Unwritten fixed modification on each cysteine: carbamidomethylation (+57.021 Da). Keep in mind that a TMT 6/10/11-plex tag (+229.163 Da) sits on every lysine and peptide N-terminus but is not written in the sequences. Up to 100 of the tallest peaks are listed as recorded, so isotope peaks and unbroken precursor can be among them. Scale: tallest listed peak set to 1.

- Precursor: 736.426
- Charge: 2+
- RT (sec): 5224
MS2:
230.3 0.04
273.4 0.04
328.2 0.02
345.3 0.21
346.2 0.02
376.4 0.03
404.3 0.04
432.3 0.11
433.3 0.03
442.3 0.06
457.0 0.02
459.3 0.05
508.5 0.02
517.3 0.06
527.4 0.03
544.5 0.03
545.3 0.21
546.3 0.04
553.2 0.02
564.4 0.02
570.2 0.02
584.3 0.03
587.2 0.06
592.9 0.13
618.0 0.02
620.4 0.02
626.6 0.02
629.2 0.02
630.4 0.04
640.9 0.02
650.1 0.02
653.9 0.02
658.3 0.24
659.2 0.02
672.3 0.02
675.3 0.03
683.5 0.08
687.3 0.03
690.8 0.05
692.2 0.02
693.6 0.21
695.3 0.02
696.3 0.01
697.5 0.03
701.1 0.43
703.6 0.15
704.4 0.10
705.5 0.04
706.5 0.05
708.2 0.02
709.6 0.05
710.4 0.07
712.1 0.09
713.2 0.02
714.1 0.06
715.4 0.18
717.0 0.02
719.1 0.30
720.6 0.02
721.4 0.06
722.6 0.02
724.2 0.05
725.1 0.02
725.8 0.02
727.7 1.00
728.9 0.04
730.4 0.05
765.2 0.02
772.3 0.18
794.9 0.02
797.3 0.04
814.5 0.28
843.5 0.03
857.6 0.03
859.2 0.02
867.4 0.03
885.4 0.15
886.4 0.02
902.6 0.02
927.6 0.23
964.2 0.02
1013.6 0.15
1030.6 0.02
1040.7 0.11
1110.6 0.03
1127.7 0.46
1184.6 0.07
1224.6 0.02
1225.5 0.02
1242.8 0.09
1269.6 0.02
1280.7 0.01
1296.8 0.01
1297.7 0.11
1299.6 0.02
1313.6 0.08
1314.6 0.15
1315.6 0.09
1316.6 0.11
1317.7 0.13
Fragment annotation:
precursor-H2O^2: 727.7
y10: 1127.7
y7: 814.5
b4: 658.3
y8: 927.6
y3 or b1: 345.3
b3: 545.3
b7: 1013.6
y9: 1040.7
b10: 1297.7
b2: 432.3
y6-NH3: 683.5
b9: 1184.6
a3: 517.3
y4-NH3: 442.3
y4: 459.3
b3+i: 546.3
a2: 404.3
b3-H2O: 527.4
a6: 857.6
b2+i: 433.3
b4+i: 659.2
Best match: DSLINLQNGIR 99%
Chemical formula: C60[13C]4H111N18[15N]O20; Theoretical neutral mass: 1470.8357 Da; Bonds covered: 7 of 10; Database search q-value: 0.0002; From protein: Protein Aster-B (Gramd1b, Q80TI0); Residues: 712-722; Taxon: Mus musculus; Measured neutral mass: 1470.837 Da

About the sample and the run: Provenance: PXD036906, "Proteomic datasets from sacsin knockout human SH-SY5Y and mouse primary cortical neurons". Source organism: Mus musculus. Peptides were produced with trypsin as the protease. Peptide fragmentation: CID. MS2 resolution: low (0.5 m/z tolerance).